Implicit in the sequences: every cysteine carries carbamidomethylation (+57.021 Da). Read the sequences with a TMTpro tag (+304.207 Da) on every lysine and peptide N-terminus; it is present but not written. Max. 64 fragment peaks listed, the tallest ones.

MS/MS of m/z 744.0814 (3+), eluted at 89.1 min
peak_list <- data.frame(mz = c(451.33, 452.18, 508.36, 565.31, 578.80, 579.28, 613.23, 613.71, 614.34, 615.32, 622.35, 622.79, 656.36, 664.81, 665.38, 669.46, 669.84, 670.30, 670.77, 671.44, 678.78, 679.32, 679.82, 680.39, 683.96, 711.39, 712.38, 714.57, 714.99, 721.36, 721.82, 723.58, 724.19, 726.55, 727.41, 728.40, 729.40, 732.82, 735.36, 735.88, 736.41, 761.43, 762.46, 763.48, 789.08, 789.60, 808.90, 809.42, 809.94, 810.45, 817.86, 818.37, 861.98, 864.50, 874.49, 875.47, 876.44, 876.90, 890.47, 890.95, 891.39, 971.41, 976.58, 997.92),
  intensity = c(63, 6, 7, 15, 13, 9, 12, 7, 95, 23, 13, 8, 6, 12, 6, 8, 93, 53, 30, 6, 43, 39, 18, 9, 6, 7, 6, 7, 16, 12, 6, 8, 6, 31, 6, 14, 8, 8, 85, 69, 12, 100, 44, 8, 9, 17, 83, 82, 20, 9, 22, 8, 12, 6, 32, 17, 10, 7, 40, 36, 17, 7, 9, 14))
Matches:
* EVHEIDESLIFYK (confidence 99%)
Modified residues: only the fixed ones | Formula: C91[13C]14H162N18[15N]4O30 | Calculated mass: 2229.2178 Da | Explained intensity: 50% | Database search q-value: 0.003 | From protein: Mesothelin (MSLN, A0A5F7ZAB2) | Residues: 316-328 | Species: Macaca mulatta | Measured neutral mass: 2229.222 Da | Residues whose order the peaks leave open: E1-H3, E4-E7
Assigned peaks: y3 = 761.43, y2 = 614.34, b10²⁺ = 735.36, b11²⁺ = 808.90, y1 = 451.33, b3 = 670.30, y3 iso1 = 762.46, b9²⁺ = 678.78, b12²⁺ = 890.47, y4 = 874.49, b10-H2O²⁺ = 726.55, y2 iso1 = 615.32, y4 iso1 = 875.47, b8²⁺ = 622.35, b7²⁺ = 578.80, b8-H2O²⁺ = 613.23, y1 iso1 = 452.18

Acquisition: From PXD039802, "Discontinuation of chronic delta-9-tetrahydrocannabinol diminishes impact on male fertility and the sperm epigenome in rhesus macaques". Species sampled: Macaca mulatta. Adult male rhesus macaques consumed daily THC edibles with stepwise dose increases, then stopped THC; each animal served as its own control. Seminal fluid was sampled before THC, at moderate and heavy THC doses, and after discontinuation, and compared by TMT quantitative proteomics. Sample details: run type: fraction series; material: seminal fluid; mixed conditions: pre-THC, moderate THC, heavy THC and post-discontinuation samples plus pooled reference. Peptides were generated by digestion with trypsin. Acquired on Orbitrap Fusion. Expect fragment mass errors of up to 0.5 m/z.